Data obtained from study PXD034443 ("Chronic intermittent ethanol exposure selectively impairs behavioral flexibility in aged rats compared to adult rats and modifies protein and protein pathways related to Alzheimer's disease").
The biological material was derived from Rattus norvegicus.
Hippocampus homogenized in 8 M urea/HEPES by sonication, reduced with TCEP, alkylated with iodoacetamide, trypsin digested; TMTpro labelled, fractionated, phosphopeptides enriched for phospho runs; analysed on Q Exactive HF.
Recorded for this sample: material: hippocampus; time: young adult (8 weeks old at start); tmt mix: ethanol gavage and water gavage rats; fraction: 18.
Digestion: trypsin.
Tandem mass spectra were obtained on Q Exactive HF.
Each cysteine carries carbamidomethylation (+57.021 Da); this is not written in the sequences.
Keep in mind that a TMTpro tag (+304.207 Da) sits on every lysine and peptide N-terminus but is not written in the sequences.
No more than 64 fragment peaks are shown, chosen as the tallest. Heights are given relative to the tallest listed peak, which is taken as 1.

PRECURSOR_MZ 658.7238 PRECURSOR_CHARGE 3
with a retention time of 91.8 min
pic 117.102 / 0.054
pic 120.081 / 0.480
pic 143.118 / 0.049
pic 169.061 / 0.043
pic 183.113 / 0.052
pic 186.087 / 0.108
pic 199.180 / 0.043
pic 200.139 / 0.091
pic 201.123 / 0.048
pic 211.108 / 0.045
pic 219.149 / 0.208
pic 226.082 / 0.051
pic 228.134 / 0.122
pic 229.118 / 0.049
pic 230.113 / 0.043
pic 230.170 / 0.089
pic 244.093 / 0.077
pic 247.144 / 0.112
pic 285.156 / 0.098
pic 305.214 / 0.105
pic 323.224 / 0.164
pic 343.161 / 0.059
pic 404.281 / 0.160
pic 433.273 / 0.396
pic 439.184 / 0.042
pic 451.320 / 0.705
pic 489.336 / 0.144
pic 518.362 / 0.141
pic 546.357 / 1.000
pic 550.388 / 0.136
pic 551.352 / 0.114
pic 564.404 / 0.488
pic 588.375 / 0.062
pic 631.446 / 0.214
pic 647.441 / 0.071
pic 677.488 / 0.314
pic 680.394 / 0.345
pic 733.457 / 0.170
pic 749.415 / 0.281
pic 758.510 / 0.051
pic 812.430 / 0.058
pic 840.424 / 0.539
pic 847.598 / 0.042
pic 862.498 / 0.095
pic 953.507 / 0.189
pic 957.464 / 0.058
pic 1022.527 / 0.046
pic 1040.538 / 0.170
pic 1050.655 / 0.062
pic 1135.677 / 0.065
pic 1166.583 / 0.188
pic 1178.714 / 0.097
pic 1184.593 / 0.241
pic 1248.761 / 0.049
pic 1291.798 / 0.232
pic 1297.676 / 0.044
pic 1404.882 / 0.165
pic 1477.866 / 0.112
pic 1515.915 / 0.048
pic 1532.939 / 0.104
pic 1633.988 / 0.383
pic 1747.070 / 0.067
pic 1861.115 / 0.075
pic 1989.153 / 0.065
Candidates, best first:
1. VFECISSGIILK (99%)
Molecular formula: C78[13C]14H154N16[15N]4O24S
Share of listed intensity explained: 41%
Cleavages seen: 11 of 11
Species: Rattus norvegicus
Measured neutral mass: 1973.150 Da
Ions assigned:
* 120.081 = immonium F
* 305.214 = tag ion
* 404.281 = b1+
* 451.320 = y1+
* 551.352 = b2+
* 564.404 = y2+
* 677.488 = y3+
* 680.394 = b3+
* 812.430 = a4+
* 840.424 = b4+
* 847.598 = y5+
* 953.507 = b5+
* 1022.527 = b6-H2O+
* 1040.538 = b6+
* 1166.583 = b8-H2O+
* 1184.593 = b8+
* 1297.676 = b9+